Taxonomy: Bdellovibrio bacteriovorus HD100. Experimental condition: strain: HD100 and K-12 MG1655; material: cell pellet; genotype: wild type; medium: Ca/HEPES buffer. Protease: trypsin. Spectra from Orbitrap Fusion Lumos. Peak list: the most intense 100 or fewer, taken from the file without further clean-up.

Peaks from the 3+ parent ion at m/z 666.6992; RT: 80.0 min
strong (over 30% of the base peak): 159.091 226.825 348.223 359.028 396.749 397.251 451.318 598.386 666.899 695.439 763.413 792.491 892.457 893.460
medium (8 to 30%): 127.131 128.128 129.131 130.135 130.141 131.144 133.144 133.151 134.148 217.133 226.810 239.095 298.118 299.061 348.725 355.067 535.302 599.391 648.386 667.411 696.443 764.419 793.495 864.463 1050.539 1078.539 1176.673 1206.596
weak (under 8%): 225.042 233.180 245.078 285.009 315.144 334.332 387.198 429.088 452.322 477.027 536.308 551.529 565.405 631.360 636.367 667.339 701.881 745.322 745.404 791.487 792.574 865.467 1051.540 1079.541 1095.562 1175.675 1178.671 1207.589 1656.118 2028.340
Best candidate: [TMTpro]-TEIDEWQPPFK[TMTpro] 99%
PTMs: a TMTpro tag on the N-terminus and a TMTpro tag on K11 | Elemental formula: C81[13C]14H142N16[15N]4O26 | Calculated mass: 1997.0755 Da | Precursor mass error: +0.1 ppm | Intensity explained: 73% | Cleavages seen: 9 of 10 | Source protein: Cell division inhibitor SULA (sulA, Q6ML18) | Residues: 370-380
Identified fragments:
y_1 451.318
y_2 598.386
y_3 695.439
y_3++ 348.223
y_4 792.491
y_4++ 396.749
b_2 535.302
b_3 648.386
b_4 763.413
b_5 892.457
b_6 1078.539
b_7 1206.596
b_4-H2O 745.404
a_5 864.463
a_6 1050.539
internal-DE 245.078
internal-WQ 315.144
W immonium 159.091
reporter ion 127.131
reporter ion 128.128
reporter ion 129.131
reporter ion 130.135
reporter ion 130.141
reporter ion 131.144
reporter ion 133.144
reporter ion 133.151
reporter ion 134.148
y_3++ M+1 348.725
y_4++ M+1 397.251
y_1 M+1 452.322
b_2 M+1 536.308
y_2 M+1 599.391
y_3 M+1 696.443
b_4 M+1 764.419
y_4 M+1 793.495
a_5 M+1 865.467
b_5 M+1 893.460
a_6 M+1 1051.540
b_6 M+1 1079.541
b_7 M+1 1207.589